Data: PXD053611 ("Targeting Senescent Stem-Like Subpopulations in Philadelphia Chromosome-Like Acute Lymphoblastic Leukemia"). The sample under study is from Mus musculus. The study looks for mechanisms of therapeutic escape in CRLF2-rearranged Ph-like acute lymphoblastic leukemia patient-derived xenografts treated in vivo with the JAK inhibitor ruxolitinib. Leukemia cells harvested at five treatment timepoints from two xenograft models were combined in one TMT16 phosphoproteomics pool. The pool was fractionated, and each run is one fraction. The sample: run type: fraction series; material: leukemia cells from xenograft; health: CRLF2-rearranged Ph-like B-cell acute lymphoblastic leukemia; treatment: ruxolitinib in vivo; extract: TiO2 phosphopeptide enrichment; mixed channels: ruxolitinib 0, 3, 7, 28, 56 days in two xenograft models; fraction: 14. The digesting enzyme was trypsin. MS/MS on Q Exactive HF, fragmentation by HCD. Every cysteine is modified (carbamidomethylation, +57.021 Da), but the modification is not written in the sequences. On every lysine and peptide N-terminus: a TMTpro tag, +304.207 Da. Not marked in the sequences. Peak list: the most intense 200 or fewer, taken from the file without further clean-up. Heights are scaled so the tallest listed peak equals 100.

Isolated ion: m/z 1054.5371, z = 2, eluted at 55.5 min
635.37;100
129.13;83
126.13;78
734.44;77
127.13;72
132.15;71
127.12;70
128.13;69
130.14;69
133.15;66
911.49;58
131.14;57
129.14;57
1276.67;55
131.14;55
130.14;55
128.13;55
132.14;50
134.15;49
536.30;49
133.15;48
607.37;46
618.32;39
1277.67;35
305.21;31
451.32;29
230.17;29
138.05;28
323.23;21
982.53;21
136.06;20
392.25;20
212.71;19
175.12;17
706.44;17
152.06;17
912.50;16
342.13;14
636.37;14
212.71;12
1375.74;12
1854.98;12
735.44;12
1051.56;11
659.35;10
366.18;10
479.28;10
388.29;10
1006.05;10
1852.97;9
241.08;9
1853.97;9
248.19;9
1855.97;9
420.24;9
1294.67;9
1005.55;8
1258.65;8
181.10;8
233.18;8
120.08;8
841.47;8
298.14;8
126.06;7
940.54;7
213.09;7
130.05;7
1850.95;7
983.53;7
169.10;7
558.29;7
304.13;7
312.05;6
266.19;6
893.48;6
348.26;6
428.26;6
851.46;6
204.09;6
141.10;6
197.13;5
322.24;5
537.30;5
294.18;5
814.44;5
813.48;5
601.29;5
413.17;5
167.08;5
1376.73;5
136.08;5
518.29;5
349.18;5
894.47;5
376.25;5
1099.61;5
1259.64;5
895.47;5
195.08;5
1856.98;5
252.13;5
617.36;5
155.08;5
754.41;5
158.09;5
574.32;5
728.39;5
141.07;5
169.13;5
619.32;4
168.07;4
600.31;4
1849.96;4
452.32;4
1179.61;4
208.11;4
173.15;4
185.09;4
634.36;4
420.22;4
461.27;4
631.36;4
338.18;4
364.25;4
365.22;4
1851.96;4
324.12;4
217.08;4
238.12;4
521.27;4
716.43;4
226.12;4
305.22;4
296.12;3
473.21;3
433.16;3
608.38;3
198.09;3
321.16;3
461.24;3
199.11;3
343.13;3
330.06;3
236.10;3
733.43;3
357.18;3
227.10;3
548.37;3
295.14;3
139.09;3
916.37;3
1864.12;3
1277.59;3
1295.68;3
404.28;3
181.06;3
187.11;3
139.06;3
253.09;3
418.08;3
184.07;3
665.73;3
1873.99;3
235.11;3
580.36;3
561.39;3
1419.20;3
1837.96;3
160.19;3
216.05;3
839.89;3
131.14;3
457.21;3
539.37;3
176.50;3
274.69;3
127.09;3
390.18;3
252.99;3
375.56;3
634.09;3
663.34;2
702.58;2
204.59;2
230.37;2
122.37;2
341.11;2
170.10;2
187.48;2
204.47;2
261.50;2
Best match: SSGVVPQS(+79.97)APPVPTASSR
Reliability: 99%
Theoretical neutral mass: 2107.0635 Da
Precursor mass error: -1.8 ppm
Backbone bonds with an ion: 14 of 17
Source protein: ETS translocation variant 3 (Etv3, Q8R4Z4)
Species: Mus musculus
Precursor neutral mass: 2107.060 Da
Residues the ladder does not order: Q7-S8, P11-V12
Fragment matches: reporter 126.13, reporter 127.12, reporter 127.13, reporter 128.13, reporter 128.13, reporter 129.13, reporter 129.14, reporter 130.14, reporter 130.14, reporter 131.14, reporter 131.14, reporter 131.14, reporter 132.14, reporter 132.15, reporter 133.15, reporter 133.15, reporter 134.15, int(AP-CO) 141.10, y1-NH3 158.09, int(AP) 169.10, int(VP-CO) 169.13, y1 175.12, int(PT-H2O) 181.10, int(VP) 197.13, int(PT) 199.11, int(PQ) 226.12, int(PPV) 294.18, cleaved tag 305.21, y3 349.18, int(PTAS) 357.18, a1 364.25, int(APPV) 365.22, b1 392.25, y4 420.22, b2-H2O 461.27, b2 479.28, b3-H2O 518.29, y5 521.27, b3 536.30, b3 iso1 537.30, y6-H2O 600.31, y6-NH3 601.29, a4 607.37, a4 iso1 608.38, b4-H2O 617.36, y6 618.32, y6 iso1 619.32, b4 635.37, b4 iso1 636.37, a5 706.44, b5-H2O 716.43, b5 734.44, b5 iso1 735.44, b6-H2O 813.48, y8 814.44, y9-H2O 893.48, y9-NH3 894.47, y9-NH3 iso1 895.47, y9 911.49, y9 iso1 912.50, y10 982.53, y10 iso1 983.53, prec-H3PO4++ 1005.55, prec-H3PO4++ iso1 1006.05, y11-H3PO4 1051.56, b9-H3PO4 1099.61, y12-H3PO4 1179.61, y13-H3PO4 1276.67, y12 1277.59, y13-H3PO4 iso1 1277.67, y14-H3PO4 1375.74, y14-H3PO4 iso1 1376.73